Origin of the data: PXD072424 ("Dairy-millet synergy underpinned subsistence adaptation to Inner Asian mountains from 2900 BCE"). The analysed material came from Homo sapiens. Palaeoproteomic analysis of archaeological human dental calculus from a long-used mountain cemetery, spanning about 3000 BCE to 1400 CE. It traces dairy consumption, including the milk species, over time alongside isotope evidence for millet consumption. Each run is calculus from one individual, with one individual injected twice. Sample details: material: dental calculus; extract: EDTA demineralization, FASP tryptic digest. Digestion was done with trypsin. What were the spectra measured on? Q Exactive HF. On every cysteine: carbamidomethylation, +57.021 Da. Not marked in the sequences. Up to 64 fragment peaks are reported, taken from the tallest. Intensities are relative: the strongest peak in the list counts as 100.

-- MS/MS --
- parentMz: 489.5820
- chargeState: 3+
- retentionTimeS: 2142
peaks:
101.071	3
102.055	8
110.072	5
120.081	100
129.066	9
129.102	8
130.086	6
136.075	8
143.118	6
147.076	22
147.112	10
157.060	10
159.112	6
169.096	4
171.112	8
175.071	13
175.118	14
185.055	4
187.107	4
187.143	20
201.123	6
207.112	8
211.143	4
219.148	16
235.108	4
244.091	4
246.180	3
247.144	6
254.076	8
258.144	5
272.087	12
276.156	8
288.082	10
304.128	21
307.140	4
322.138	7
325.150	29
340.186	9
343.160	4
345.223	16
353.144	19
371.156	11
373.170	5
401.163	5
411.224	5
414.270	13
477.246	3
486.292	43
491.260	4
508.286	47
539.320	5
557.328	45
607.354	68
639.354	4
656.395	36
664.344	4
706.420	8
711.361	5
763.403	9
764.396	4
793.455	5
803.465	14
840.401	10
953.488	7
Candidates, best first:
1. LGDDLLQ(+0.98)CHPAVK - highly likely
Mods: deamidation on Q7
Formula: C63H103N17O21S
Calculated monoisotopic mass: 1465.7235 Da
Mass error: +0.4 ppm
Explained intensity: 13%
Backbone bonds with an ion: 9 of 12
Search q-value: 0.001
Protein: Vitamin K-dependent protein C (PROC, P04070)
Taxon: Homo sapiens
Residues the ladder does not order: L1-G2, C8-H9
Assigned peaks: y1 at 147.112, y2 at 246.180, y3^2 at 159.112, y4 at 414.270, y6 at 711.361, y7 at 840.401, y8 at 953.488, y8^2 at 477.246, b2 at 171.112, b4 at 401.163, y1-18 at 129.102, y1-17 at 130.086, a2 at 143.118, a3 at 258.144, a4 at 373.170, imm. H at 110.072